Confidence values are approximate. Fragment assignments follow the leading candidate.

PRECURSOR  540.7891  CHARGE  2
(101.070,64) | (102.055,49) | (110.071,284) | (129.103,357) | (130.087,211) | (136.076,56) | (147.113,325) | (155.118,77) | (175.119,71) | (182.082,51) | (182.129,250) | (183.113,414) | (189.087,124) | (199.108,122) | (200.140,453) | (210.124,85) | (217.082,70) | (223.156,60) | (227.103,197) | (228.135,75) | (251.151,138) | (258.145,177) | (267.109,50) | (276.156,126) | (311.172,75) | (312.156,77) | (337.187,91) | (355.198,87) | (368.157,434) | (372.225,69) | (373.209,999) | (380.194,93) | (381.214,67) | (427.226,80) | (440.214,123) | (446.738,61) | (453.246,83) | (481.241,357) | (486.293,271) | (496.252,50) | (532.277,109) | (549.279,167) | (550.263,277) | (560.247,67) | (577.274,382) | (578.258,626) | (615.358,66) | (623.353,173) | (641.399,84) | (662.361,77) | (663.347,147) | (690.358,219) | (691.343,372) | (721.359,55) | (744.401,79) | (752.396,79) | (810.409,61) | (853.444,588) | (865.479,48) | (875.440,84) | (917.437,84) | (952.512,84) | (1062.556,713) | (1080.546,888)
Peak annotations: y1 at 147.113, y2 at 276.156, y3 at 373.209, y4 at 486.293, y5 at 623.353, y6 at 752.396, y7 at 853.444, y7²⁺ at 427.226, y8 at 952.512, b2 at 228.135, y1-H2O at 129.103, y1-NH3 at 130.087, y2-H2O at 258.145, y3-H2O at 355.198, b2-H2O at 210.124, b3-H2O at 311.172, b3-NH3 at 312.156, b4-H2O at 440.214, b5-H2O at 577.274, b5-NH3 at 578.258, b6-H2O at 690.358, b6-NH3 at 691.343, b8-NH3 at 917.437, a1 at 101.070, a2 at 200.140, parent-NH3²⁺ at 532.277, PE-CO internal at 199.108, HL-CO internal at 223.156, PE internal at 227.103, HL internal at 251.151, EH internal at 267.109, TEH internal at 368.157, EHL internal at 380.194, TEHL internal at 481.241, Imm-E at 102.055, Imm-H at 110.071
What it could be:
- QVTEHLPEK (99%)
PTMs: none
Calculated mass: 1079.5611 Da
Precursor error: +2.3 ppm
Share of listed intensity explained: 65%
Bond coverage: 8 of 8
Protein: Complex I assembly factor TIMMDC1, mitochondrial (TIMMDC1, Q9NPL8)
Position in protein: 241-249
Organism: Homo sapiens
Observed mass: 1079.564 Da

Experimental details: The sample analysed here came from Homo sapiens. HLA class I immunopeptidome of a patient-derived epithelioid mesothelioma cell line, explored to find candidate tumor antigens (cancer testis antigens, endogenous retrovirus-derived and modified peptides) for vaccines. HLA-I peptides were immunoprecipitated from one cell line and fractionated into 10 pooled RP-HPLC fractions, each analysed by LC-MS/MS. A protease was not used on the sample before the peptides were measured. The mass spectrometer used for acquisition was Orbitrap Fusion.